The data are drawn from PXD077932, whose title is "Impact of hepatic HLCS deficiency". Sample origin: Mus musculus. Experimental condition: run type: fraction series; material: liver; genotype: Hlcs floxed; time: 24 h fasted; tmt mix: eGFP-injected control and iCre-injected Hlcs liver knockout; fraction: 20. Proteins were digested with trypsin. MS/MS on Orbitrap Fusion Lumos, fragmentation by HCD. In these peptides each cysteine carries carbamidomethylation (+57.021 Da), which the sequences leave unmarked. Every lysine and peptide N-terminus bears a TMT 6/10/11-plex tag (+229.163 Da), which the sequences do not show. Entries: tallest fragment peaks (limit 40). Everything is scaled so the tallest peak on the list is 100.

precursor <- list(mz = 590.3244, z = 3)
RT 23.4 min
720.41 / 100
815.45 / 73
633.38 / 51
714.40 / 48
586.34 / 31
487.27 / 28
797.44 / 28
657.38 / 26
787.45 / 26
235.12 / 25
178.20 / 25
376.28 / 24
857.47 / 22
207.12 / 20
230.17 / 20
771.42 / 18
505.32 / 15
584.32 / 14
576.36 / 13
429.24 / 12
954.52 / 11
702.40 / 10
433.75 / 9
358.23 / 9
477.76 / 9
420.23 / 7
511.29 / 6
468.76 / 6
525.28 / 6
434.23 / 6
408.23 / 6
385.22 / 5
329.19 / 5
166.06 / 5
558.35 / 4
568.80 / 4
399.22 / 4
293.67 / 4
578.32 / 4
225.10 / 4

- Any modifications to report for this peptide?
  No, none to report.

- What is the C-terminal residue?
  Lysine (K).

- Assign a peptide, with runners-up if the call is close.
  QEVAGTPHSGAEK
Confidence: 99%

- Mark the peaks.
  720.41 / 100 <y5>
815.45 / 73 <b6>
633.38 / 51 <y4>
714.40 / 48 <b5>
586.34 / 31 <b3>
487.27 / 28 <b2>
797.44 / 28 <b6-H2O>
657.38 / 26 <b4>
787.45 / 26 <a6>
235.12 / 25 <internal PH>
178.20 / 25 <n/a>
376.28 / 24 <y1>
857.47 / 22 <y6>
207.12 / 20 <internal PH-CO>
230.17 / 20 <tag ion>
771.42 / 18 <n/a>
505.32 / 15 <y2>
584.32 / 14 <precursor-H2O(3+)>
576.36 / 13 <y3>
429.24 / 12 <y6(2+)>
954.52 / 11 <y7>
702.40 / 10 <y5-H2O>
433.75 / 9 <n/a>
358.23 / 9 <b1>
477.76 / 9 <y7(2+)>
420.23 / 7 <y6-H2O(2+)>
511.29 / 6 <n/a>
468.76 / 6 <y7-H2O(2+)>
525.28 / 6 <b8(2+)>
434.23 / 6 <n/a>
408.23 / 6 <n/a>
385.22 / 5 <n/a>
329.19 / 5 <n/a>
166.06 / 5 <n/a>
558.35 / 4 <a3>
568.80 / 4 <b9(2+)>
399.22 / 4 <n/a>
293.67 / 4 <n/a>
578.32 / 4 <n/a>
225.10 / 4 <internal HS>

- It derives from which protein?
  Tyrosine-protein phosphatase non-receptor type 12 (Ptpn12, P35831), residues 653 to 665.

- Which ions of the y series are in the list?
  y1, y2, y3, y4, y5, y6 and y7.